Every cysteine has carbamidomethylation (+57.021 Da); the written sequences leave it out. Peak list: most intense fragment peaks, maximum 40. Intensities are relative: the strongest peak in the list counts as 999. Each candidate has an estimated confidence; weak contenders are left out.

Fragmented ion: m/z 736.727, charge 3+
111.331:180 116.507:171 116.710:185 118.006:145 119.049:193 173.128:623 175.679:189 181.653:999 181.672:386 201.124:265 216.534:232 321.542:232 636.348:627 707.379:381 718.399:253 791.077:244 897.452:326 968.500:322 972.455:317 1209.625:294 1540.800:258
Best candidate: SLLDTDAALVGALAW[Trp->Kynurenin]AAFTAAR (low)
Precursor neutral mass: 2207.159 Da
Fragment matches:
y6 636.348
y7 707.379
y8 897.452
y9 968.500
y12 1209.625
b2 201.124
a2 173.128

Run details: Origin (species): Mycobacterium tuberculosis H37Rv. Cleavage enzyme: trypsin. Instrument = Orbitrap Eclipse.